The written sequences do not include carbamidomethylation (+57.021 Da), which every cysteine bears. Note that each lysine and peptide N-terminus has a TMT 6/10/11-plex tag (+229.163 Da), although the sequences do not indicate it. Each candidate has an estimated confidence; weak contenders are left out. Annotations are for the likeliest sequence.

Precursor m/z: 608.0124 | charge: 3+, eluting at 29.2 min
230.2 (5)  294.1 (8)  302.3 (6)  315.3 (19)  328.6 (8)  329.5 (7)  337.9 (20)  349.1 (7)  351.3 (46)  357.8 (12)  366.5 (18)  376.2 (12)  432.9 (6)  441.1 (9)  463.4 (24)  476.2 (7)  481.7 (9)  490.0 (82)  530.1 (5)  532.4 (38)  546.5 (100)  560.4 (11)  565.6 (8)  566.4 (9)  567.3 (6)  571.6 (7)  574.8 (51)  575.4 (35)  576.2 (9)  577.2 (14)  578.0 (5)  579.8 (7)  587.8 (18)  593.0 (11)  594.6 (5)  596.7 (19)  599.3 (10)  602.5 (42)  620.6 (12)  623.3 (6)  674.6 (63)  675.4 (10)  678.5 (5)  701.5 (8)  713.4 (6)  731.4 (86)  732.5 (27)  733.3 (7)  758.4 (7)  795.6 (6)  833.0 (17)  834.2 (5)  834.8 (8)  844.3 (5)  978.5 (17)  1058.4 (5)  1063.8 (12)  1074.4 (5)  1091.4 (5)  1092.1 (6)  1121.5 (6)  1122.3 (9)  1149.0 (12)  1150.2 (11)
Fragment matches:
m/z 337.9: y4^2+
m/z 351.3: b4^2+
m/z 366.5: y5^2+
m/z 376.2: y1
m/z 432.9: b5^2+
m/z 463.4: y2
m/z 490.0: b6^2+
m/z 546.5: b7^2+
m/z 560.4: y3-NH3
m/z 574.8: b8^2+
m/z 577.2: y3
m/z 578.0: y3 isotope
m/z 602.5: prec-H2O^3+
m/z 623.3: b9^2+
m/z 674.6: y4
m/z 675.4: y4 isotope
m/z 701.5: b4
m/z 713.4: y5-H2O
m/z 731.4: y5
m/z 732.5: y5 isotope
m/z 844.3: y6
m/z 978.5: b6
m/z 1121.5: y8
Proposed peptide: RLSDYNIGPNSK
Estimated confidence: firm, 99%
Modified residues: only the fixed ones; Monoisotopic mass: 1821.0150 Da; Matched intensity: 61%; Precursor neutral mass: 1821.015 Da; Order not shown by the fragments: R1-D4

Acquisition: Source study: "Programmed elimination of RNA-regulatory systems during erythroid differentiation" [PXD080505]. The study covers Homo sapiens and Mus musculus. Sample details: material: sorted blood reticulocytes; method: TMT multiplexed, SPS-MS3 with FAIMS; fraction: BPRP fraction 12. Proteolysis: trypsin. Fragmentation used: CID. Fragment masses are of low resolution, good to about 0.5 m/z.